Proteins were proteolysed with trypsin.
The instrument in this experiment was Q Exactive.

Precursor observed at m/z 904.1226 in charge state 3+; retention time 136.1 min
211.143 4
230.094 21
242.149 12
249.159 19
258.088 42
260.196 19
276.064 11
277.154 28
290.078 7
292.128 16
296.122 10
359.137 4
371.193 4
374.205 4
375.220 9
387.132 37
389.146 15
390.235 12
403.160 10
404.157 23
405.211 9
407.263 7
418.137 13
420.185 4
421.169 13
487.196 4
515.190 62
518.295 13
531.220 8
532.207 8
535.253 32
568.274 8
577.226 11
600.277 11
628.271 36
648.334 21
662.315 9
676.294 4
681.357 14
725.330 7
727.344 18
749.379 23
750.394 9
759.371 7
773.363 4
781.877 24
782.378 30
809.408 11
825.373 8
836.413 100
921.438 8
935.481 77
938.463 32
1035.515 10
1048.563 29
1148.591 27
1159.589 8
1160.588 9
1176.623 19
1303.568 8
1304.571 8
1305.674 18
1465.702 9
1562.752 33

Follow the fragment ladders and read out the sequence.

The uncharged mass of the precursor at m/z 904.1226 (3+) is 2709.346 Da.

y series | from C-terminus | start H2O + H+ (19.018):
y2 260.196: +241.178 = a mass that would fit K + L/I
y3 375.220: +115.024 = D
y4 535.253: +160.033 = C(+57.02)
y5 648.334: +113.081 = L/I
y6 749.379: +101.045 = T
y7 836.413: +87.034 = S
y8 935.481: +99.068 = V
y9 1048.563: +113.082 = L/I
y10 1176.623: +128.060 = Q
y11 1305.674: +129.051 = E
y12 1465.702: +160.028 = C(+57.02)
y13 1562.752: +97.050 = P
From the final y ion to the full peptide (MH+): 1147.60 = a gap of unknown composition

b ladder, read from the N-terminal end, beginning with a proton (1.007):
b2 277.154: +276.147 = a mass that would fit L/I + Y
b3 390.235: +113.081 = L/I
b4 518.295: +128.060 = Q
b5 681.357: +163.062 = Y
b6 809.408: +128.051 = Q
b7 938.463: +129.055 = E
b8 1035.515: +97.052 = P
b9 1148.591: +113.076 = L/I

From these steps alone: (276.147 Da)LQYQEPLPC[+57.0215]EQLVSTLC[+57.0215]D(241.178 Da). Mass does not tell L from I, so L stands for either.

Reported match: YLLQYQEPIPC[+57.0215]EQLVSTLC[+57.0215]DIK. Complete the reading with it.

The gap of 276.147 is YL, calculated 276.147.
The gap of 241.178 is IK, calculated 241.179.
The peptide's calculated mass is 2709.339 Da.

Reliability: 99%
Marked peaks: y2 (260.196) | y3 (375.220) | y4 (535.253) | y5 (648.334) | y6 (749.379) | y7 (836.413) | y8 (935.481) | y9 (1048.563) | y10 (1176.623) | y11 (1305.674) | y12 (1465.702) | y13 (1562.752) | y13++ (781.877) | b2 (277.154) | b3 (390.235) | b4 (518.295) | b5 (681.357) | b6 (809.408) | b7 (938.463) | b8 (1035.515) | b9 (1148.591) | y10-NH3 (1159.589) | y13-NH3++ (773.363) | b7-NH3 (921.438) | a2 (249.159) | int(PI) (211.143) | int(PC[+57.0215]-CO) (230.094) | int(LQ) (242.149) | int(PC[+57.0215]) (258.088) | int(C[+57.0215]D) (276.064) | int(C[+57.0215]E) (290.078) | int(QY) (292.128) | int(EQL) (371.193) | int(PC[+57.0215]E) (387.132) | int(LC[+57.0215]D) (389.146) | int(YQE-H2O) (403.160) | int(LQY) (405.211) | int(C[+57.0215]EQ) (418.137) | int(QYQ) (420.185) | int(YQE) (421.169) | int(PC[+57.0215]EQ) (515.190) | int(C[+57.0215]EQL) (531.220) | int(PC[+57.0215]EQL) (628.271) | int(PIPC[+57.0215]EQ) (725.330) | int(PC[+57.0215]EQLV) (727.344) | y13++ M+1 (782.378) | y10-NH3 M+1 (1160.588)